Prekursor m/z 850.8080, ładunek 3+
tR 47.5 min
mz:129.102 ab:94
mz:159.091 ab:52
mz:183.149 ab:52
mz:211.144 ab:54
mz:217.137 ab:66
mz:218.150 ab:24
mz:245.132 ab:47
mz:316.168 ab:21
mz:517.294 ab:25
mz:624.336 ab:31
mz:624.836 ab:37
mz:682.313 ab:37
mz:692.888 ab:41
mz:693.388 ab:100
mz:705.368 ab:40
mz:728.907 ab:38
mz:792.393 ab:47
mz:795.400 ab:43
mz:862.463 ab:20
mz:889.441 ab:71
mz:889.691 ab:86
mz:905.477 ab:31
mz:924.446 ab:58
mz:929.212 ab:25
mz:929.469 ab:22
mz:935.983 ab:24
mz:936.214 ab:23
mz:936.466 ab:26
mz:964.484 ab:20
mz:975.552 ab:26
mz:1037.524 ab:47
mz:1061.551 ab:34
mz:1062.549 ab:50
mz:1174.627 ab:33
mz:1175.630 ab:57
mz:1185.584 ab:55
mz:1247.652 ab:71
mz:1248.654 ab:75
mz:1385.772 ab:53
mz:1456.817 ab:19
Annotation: [(624.336, "y10++"), (624.836, "y10++ M+1"), (682.313, "y5"), (795.400, "y6"), (862.463, "b7"), (924.446, "y7"), (975.552, "b8"), (1037.524, "y8"), (1247.652, "y10"), (1248.654, "y10 M+1")]
Proposed sequence: IYKNITELIGGTPLLELTNYER
Confidence: 0.90
Modifications: none
Calculated monoisotopic mass: 2549.3741 Da
Mass error: +11.0 ppm
Explained intensity: 25%
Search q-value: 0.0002
Order not shown by the fragments: I1-E7, I9-T12, P13-L14, T18-R22
Probable second peptide in the scan: MIAPIIDQLSTELAGK (2+), giving b2 245.132, b3 316.168, y5 517.294, y10 1061.551, y11 1174.627

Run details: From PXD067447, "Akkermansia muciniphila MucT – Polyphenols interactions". Species sampled: Akkermansia muciniphila ATCC BAA-835. Recorded for this sample: strain: MucT (ATCC BAA-835); material: cells; medium: basal medium; treatment: vehicle control; time: 12 h. Proteolysis: trypsin. Instrument and fragmentation method: Orbitrap Exploris 480, HCD.